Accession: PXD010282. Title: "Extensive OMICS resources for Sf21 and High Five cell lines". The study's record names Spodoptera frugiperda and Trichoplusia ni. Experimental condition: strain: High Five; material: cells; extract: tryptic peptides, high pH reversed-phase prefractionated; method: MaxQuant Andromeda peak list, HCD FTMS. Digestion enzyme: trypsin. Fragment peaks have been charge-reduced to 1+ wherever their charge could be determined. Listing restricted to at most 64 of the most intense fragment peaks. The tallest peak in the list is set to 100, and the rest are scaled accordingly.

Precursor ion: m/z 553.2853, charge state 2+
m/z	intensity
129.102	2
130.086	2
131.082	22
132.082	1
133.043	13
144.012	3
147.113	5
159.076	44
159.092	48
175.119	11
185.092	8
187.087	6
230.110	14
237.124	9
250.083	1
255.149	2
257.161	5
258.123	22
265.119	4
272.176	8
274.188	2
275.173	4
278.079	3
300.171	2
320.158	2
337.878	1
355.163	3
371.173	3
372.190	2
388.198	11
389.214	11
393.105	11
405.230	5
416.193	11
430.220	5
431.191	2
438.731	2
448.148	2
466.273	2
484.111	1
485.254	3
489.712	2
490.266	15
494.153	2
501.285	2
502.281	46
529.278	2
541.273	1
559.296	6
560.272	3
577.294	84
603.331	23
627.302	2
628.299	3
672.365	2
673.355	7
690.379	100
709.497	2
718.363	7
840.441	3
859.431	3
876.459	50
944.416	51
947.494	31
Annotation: 147.113 -> y1 +K; 275.173 -> y2 +Q; 389.214 -> y3 +N; 490.266 -> y4 +T; 577.294 -> y5 +S; 690.379 -> y6 +L; 876.459 -> y7 +W; 438.731 -> y7^2; 947.494 -> y8 +A; 159.076 -> b2 +SA; 416.193 -> b4 +AW; 529.278 -> b5 +L; 129.102 -> y1-H2O; 130.086 -> y1-NH3; 257.161 -> y2-H2O; 372.190 -> y3-NH3; 560.272 -> y5-NH3; 672.365 -> y6-H2O; 673.355 -> y6-NH3; 859.431 -> y7-NH3; 430.220 -> y7-NH3^2; 131.082 -> a2; 388.198 -> a4; 501.285 -> a5; 258.123 -> internal AW; 272.176 -> internal WL-CO; 300.171 -> internal WL; 431.191 -> internal STNQ; 159.092 -> imm(W)
Potential peptides:
1. SAAWLSTNQK	confident
PTMs: none; Chemical formula: C48H76N14O16; Calculated monoisotopic mass: 1104.5564 Da; Precursor mass error: -0.3 ppm; Share of listed intensity explained: 66%; Bond coverage: 8 of 9; Precursor neutral mass: 1104.556 Da; Order not fixed by the main ion series: S1-A2